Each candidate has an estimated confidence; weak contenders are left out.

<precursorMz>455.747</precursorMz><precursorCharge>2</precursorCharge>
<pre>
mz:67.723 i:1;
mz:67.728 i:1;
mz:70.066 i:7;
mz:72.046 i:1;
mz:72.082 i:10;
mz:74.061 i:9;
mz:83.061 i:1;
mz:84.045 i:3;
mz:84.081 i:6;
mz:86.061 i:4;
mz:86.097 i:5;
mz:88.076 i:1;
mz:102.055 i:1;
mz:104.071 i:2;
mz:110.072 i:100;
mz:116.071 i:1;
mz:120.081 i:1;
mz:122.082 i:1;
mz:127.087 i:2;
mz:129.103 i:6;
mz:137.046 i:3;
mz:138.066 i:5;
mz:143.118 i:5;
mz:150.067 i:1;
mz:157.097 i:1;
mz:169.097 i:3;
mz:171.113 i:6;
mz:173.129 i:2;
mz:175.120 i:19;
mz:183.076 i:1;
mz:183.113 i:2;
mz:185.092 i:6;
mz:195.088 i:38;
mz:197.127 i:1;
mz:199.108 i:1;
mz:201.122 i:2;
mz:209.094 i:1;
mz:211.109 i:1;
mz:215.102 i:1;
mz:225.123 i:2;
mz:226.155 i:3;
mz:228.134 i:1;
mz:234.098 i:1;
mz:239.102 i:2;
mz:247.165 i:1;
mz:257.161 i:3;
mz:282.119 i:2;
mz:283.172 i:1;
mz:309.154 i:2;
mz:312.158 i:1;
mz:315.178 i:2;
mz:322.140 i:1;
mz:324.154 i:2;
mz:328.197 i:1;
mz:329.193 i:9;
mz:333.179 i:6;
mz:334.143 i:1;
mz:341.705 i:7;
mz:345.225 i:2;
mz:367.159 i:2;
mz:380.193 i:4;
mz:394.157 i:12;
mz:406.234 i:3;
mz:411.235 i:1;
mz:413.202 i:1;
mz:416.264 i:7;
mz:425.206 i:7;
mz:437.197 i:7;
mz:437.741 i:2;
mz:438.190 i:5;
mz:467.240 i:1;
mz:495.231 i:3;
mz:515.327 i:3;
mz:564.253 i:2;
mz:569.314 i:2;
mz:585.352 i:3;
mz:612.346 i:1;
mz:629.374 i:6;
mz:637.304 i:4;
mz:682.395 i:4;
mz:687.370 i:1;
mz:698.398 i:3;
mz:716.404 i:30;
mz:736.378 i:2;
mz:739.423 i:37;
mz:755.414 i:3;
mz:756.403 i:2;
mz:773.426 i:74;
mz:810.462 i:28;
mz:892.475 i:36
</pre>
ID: HGSNVAAVR
Est. probability: 99%
Alternative assignments: none
Backbone bonds with an ion: 8 of 8 | Taxon: Homo sapiens | Measured neutral mass: 909.479 Da | Stretches of unproven order: none
What each peak is: {"72.08": "imm. V", "110.07": "imm. H", "175.12": "y1", "195.09": "b2", "257.16": "y2-NH3", "282.12": "b3", "328.20": "y3-NH3", "345.23": "y3", "416.26": "y4", "467.24": "a5", "495.23": "b5", "515.33": "y5", "612.35": "y6-NH3", "629.37": "y6", "637.30": "b7", "698.40": "y7-H2O", "716.40": "y7", "736.38": "b8", "755.41": "y8-H2O", "756.40": "y8-NH3", "773.43": "y8"}
Probably mixed in: VAGPKQPGR/2 at m/z 455.27, with b2 171.11, b3 228.13, y3 329.19, y6 682.40, y7 739.42, y8 810.46

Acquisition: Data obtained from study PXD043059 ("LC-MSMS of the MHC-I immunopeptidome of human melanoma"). Taxonomy: Homo sapiens. Recorded for this sample: extract: MHC class I immunoprecipitated peptides. No protease was used to prepare these peptides. Instrument: orbitrap.